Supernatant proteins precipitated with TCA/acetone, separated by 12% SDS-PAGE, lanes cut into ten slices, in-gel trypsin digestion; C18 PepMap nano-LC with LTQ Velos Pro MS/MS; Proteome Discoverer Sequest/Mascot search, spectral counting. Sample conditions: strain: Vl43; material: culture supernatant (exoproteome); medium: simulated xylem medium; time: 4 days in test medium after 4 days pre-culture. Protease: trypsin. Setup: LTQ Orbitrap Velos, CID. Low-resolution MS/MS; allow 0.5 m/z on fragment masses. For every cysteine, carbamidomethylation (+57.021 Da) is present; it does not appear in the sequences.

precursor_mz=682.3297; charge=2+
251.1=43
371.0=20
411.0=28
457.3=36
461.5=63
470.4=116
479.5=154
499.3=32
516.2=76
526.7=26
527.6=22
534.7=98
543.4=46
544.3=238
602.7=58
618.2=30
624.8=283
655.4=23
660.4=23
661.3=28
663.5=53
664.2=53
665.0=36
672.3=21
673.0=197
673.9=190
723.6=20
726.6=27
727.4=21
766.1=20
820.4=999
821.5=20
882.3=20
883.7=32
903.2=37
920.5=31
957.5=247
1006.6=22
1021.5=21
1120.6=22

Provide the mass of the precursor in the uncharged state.
Taking the proton mass 1.00728 off the m/z and then multiplying by 2 gives 1362.645 Da.

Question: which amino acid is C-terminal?
That is arginine (R).

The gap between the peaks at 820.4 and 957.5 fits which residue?
Observed 137.1, residue mass 137.1, matched to histidine (H).

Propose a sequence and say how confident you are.
DYQHPVYTAGGR
Confidence: 0.90

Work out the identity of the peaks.
461.5,y5
820.4,y8
411.0,y8^2
957.5,y9
479.5,y9^2
543.4,y10^2
624.8,y11^2
544.3,b4
470.4,y9-18^2
251.1,a2
516.2,a4
534.7,y10-18^2 or y10-17^2
673.0,prec-18^2
821.5,y8 isotope

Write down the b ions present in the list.
b4.